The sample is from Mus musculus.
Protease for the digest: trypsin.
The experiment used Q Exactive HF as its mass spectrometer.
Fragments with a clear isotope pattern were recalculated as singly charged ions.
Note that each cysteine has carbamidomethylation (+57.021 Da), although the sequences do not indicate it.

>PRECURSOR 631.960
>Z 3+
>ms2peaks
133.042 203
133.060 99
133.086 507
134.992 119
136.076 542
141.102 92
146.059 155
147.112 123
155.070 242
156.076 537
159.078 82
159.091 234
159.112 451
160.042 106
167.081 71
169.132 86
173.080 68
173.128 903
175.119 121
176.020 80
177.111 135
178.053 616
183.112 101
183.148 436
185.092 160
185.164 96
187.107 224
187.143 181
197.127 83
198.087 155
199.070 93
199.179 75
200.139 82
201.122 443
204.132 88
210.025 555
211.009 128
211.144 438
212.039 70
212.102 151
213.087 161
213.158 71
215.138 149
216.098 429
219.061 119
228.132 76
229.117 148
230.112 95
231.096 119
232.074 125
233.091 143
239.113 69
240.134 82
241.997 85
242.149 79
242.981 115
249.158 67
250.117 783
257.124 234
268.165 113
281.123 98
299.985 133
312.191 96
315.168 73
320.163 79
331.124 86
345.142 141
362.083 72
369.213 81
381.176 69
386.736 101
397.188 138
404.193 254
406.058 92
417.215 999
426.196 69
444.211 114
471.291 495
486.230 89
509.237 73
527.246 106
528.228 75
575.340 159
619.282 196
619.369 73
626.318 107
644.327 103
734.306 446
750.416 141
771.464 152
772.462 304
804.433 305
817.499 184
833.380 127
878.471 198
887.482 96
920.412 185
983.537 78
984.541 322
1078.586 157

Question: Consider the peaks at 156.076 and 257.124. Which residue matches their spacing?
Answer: The two peaks differ by 101.048; this matches threonine (T), residue mass 101.048.

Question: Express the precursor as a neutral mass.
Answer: Result 1892.858 Da; calc: (m/z − 1.00728) × 3.

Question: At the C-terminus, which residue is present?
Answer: It is histidine (H).

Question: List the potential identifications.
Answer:
#1 SINTEVVACSVDSQFTH | 99%

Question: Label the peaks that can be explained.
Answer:
ion	m/z
y1	156.076
y2	257.124
y3	404.193
y5	619.282
y6	734.306
y7	833.380
y8	920.412
b2	201.122
b3	315.168
b6	644.327
y2-H2O	239.113
b2-H2O	183.112
b5-H2O	527.246
b5-NH3	528.228
b6-H2O	626.318
a2	173.128
int. DSQ	331.124
int. NTE	345.142
int. NTEV	444.211
imm(C(cam))	133.042

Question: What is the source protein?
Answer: Peroxiredoxin-4 (Prdx4, O08807), residues 143 to 159.

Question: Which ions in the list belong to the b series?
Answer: b2, b3 and b6.

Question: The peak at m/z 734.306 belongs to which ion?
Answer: m/z 734.306 is y6: the last 6 residues (DSQFTH), charge 1+.

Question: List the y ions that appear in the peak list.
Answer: y1, y2, y3, y5, y6, y7 and y8.